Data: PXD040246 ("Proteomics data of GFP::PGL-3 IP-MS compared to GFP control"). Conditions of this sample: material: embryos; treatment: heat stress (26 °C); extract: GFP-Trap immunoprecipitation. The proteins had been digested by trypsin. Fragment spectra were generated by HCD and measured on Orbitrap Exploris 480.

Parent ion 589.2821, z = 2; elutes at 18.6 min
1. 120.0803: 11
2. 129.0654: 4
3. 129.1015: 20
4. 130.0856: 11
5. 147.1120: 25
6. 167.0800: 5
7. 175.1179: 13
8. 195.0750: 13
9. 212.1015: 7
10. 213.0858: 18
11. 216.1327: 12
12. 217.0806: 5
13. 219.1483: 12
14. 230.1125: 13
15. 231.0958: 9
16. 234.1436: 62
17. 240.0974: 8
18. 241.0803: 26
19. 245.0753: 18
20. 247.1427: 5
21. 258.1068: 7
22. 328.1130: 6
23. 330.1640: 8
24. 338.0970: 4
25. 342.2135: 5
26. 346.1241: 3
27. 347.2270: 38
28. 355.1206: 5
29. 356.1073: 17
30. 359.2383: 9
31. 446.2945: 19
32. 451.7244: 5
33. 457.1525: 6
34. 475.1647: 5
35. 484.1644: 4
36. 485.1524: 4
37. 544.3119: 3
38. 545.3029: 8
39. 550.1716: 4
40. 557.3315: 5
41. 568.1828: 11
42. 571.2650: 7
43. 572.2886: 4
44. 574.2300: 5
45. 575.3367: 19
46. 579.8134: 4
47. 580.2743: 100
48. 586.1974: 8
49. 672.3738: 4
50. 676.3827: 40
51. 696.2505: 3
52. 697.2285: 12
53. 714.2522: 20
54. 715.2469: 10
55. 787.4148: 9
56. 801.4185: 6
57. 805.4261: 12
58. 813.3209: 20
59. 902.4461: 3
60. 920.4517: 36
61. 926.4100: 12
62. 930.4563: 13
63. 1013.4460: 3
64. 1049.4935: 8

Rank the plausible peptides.
QEDETEVLSK, probability 99%

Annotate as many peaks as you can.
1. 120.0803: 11 unknown
2. 129.0654: 4 unknown
3. 129.1015: 20 y1-H2O
4. 130.0856: 11 y1-NH3
5. 147.1120: 25 y1
6. 167.0800: 5 unknown
7. 175.1179: 13 unknown
8. 195.0750: 13 unknown
9. 212.1015: 7 unknown
10. 213.0858: 18 internal-ET-H2O
11. 216.1327: 12 y2-H2O
12. 217.0806: 5 internal-ED-CO
13. 219.1483: 12 unknown
14. 230.1125: 13 a2
15. 231.0958: 9 internal-ET
16. 234.1436: 62 y2
17. 240.0974: 8 b2-H2O
18. 241.0803: 26 b2-NH3
19. 245.0753: 18 internal-ED
20. 247.1427: 5 unknown
21. 258.1068: 7 b2
22. 328.1130: 6 internal-DET-H2O
23. 330.1640: 8 internal-TEV
24. 338.0970: 4 unknown
25. 342.2135: 5 unknown
26. 346.1241: 3 internal-DET
27. 347.2270: 38 y3
28. 355.1206: 5 b3-H2O
29. 356.1073: 17 b3-NH3
30. 359.2383: 9 unknown
31. 446.2945: 19 y4
32. 451.7244: 5 y8-H2O²⁺
33. 457.1525: 6 unknown
34. 475.1647: 5 internal-EDET
35. 484.1644: 4 b4-H2O
36. 485.1524: 4 b4-NH3
37. 544.3119: 3 unknown
38. 545.3029: 8 unknown
39. 550.1716: 4 unknown
40. 557.3315: 5 y5-H2O
41. 568.1828: 11 unknown
42. 571.2650: 7 unknown
43. 572.2886: 4 unknown
44. 574.2300: 5 unknown
45. 575.3367: 19 y5
46. 579.8134: 4 unknown
47. 580.2743: 100 p-H2O²⁺
48. 586.1974: 8 b5-NH3
49. 672.3738: 4 unknown
50. 676.3827: 40 y6
51. 696.2505: 3 unknown
52. 697.2285: 12 unknown
53. 714.2522: 20 b6-H2O
54. 715.2469: 10 unknown
55. 787.4148: 9 y7-H2O
56. 801.4185: 6 unknown
57. 805.4261: 12 y7
58. 813.3209: 20 b7-H2O
59. 902.4461: 3 y8-H2O
60. 920.4517: 36 y8
61. 926.4100: 12 b8-H2O
62. 930.4563: 13 unknown
63. 1013.4460: 3 unknown
64. 1049.4935: 8 y9

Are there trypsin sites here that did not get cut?
No missed cleavages.

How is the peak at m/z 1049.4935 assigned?
The peak at m/z 1049.4935 belongs to y9, i.e. the last 9 residues (EDETEVLSK), charge 1+.

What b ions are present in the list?
b2.

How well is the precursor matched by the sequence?
Theory gives m/z 589.2828; the error is then -1.2 ppm.